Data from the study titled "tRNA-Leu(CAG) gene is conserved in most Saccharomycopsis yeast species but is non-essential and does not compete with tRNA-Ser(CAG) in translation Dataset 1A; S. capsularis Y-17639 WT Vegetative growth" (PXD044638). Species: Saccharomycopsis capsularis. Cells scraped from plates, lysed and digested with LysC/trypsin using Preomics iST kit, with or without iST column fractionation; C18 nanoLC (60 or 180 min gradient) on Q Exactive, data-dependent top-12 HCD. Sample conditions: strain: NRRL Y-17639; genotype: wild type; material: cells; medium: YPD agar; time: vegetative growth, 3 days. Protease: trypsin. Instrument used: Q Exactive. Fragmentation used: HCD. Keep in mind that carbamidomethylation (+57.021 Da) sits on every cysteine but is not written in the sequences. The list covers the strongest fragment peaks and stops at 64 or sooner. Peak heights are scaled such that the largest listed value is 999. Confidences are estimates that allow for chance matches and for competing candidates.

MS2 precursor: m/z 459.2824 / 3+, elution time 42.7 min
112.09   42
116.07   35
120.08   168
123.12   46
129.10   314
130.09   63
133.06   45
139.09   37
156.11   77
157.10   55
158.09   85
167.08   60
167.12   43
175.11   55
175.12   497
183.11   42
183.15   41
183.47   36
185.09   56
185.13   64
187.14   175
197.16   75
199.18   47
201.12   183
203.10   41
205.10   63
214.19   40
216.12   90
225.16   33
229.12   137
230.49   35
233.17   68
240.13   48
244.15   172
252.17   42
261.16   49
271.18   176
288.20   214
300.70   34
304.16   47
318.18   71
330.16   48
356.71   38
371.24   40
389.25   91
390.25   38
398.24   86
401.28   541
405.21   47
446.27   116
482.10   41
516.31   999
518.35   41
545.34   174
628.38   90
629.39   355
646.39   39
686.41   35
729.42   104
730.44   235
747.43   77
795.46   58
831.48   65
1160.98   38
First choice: KLFGVTTLDILR
Est. probability: 0.99
Alternative assignments: none
Error: +1.4 ppm; Backbone bonds with an ion: 9 of 11; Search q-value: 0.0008; From protein: Malate dehydrogenase (DASC09_047050, A0AAV5QS28); Order not shown by the fragments: K1-F3
Fragment annotation: 175.12 y1; 288.20 y2; 401.28 y3; 516.31 y4; 629.39 y5; 730.44 y6; 389.25 b3; 446.27 b4; 545.34 b5; 646.39 b6; 747.43 b7; 158.09 y1-NH3; 271.18 y2-NH3; 225.16 b2-NH3; 371.24 b3-H2O; 628.38 b6-H2O; 729.42 b7-H2O; 214.19 a2; 129.10 internal GV-CO; 157.10 internal GV; 175.11 internal TT-CO; 183.11 internal VT-H2O; 185.09 internal TT-H2O; 201.12 internal VT; 203.10 internal TT; 205.10 internal FG; 229.12 internal LD; 233.17 internal LF-CO; 261.16 internal LF; 304.16 internal FGV; 318.18 internal LFG; 330.16 internal TLD; 405.21 internal FGVT; 112.09 imm(R-NH3); 120.08 imm(F)